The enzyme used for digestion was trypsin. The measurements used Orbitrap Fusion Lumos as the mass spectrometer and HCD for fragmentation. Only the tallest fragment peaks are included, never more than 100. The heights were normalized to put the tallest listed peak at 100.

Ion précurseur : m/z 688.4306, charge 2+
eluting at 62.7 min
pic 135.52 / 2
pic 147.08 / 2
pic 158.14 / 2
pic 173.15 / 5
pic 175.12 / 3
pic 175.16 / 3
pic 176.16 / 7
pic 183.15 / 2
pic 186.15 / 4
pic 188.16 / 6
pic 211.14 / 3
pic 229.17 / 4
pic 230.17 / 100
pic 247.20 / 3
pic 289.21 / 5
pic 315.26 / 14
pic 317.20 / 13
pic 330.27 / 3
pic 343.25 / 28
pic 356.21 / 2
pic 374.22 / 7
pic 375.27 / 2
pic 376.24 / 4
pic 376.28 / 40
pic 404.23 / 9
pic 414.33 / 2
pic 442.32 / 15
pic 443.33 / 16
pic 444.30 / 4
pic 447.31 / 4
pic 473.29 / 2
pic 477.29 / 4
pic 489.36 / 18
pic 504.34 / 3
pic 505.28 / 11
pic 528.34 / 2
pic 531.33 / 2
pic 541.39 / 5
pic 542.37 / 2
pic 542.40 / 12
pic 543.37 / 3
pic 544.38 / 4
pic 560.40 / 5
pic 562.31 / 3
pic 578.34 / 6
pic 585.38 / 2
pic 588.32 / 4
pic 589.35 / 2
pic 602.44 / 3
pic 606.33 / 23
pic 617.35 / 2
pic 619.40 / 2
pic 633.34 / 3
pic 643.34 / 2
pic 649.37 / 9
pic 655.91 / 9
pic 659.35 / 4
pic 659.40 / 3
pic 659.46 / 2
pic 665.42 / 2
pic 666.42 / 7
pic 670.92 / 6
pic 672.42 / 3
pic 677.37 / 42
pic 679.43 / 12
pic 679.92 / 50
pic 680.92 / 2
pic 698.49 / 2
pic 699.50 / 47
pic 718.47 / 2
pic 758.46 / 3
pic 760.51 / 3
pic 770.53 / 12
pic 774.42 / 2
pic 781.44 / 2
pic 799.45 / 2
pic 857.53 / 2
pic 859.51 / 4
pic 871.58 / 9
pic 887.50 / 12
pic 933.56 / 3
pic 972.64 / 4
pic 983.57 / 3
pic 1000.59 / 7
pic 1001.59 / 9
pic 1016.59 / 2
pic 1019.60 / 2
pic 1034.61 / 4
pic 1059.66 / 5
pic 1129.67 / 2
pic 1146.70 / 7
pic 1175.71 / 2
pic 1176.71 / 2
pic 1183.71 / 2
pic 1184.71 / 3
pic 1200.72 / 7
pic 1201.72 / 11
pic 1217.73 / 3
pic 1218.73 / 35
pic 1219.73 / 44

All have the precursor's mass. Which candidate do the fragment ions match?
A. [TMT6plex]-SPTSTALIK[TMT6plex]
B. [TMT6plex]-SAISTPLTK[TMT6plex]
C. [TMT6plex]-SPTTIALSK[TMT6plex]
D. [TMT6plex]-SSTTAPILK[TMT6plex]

D

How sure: high
Assignments:
| m/z | ion |
|---|---|
| 230.17 | intact tag |
| 289.21 | a1+ |
| 317.20 | b1+ |
| 376.24 | a2+ |
| 376.28 | y1+ |
| 404.23 | b2+ |
| 477.29 | a3+ |
| 489.36 | y2+ |
| 505.28 | b3+ |
| 578.34 | a4+ |
| 588.32 | b4-H2O+ |
| 602.44 | y3+ |
| 606.33 | b4+ |
| 649.37 | a5+ |
| 659.35 | b5-H2O+ |
| 677.37 | b5+ |
| 679.43 | precursor-H2O++ |
| 679.92 | precursor-NH3++ |
| 699.50 | y4+ |
| 770.53 | y5+ |
| 774.42 | b6+ |
| 859.51 | a7+ |
| 871.58 | y6+ |
| 887.50 | b7+ |
| 972.64 | y7+ |
| 1000.59 | b8+ |
| 1001.59 | b8+ M+1 |
| 1059.66 | y8+ |